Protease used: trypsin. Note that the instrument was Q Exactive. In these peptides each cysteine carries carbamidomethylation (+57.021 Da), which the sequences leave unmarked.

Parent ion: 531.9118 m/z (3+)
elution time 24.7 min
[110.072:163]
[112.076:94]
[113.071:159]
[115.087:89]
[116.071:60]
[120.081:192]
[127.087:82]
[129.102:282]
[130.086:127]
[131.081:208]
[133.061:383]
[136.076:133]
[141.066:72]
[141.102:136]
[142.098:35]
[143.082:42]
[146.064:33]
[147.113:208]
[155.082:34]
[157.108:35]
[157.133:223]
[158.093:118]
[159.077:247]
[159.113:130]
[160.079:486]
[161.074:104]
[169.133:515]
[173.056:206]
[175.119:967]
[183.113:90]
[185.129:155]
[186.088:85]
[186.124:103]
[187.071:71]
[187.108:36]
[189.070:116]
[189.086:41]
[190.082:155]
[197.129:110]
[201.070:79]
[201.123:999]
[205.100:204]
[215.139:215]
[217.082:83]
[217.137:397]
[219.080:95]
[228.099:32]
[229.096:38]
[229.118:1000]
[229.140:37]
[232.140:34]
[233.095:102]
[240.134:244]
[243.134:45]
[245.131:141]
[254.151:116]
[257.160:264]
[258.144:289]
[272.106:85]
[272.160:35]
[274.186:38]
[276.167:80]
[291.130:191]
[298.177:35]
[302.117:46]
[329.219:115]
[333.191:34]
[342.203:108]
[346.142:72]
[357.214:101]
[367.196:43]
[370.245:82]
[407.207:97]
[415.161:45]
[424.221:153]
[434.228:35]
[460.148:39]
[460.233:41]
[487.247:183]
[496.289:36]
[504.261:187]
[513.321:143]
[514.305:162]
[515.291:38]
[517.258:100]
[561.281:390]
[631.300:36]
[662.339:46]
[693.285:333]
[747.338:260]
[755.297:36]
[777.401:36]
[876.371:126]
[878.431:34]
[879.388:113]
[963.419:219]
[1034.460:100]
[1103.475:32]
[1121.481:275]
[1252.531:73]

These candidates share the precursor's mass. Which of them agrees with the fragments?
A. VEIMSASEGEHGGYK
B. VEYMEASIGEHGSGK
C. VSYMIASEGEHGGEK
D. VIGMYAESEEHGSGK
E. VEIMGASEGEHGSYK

Answer: A
Totals of matched b and y ions: 13 for A, 2 for B, 2 for C, 1 for D and 5 for E.

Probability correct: 0.99
Peaks accounted for: 229.12 is b2+, 201.12 is a2+, 561.28 is y5+, 129.10 is y1-H2O+, 1121.48 is y11+, 747.34 is y7+, 963.42 is y9+, 147.11 is y1+, 110.07 is immonium H, 424.22 is y4+, 136.08 is immonium Y, 130.09 is y1-NH3+, 876.37 is y8+, 342.20 is b3+, 1034.46 is y10+, 1252.53 is y12+, 367.20 is y3+, 631.30 is b6+, 1103.48 is y11-H2O+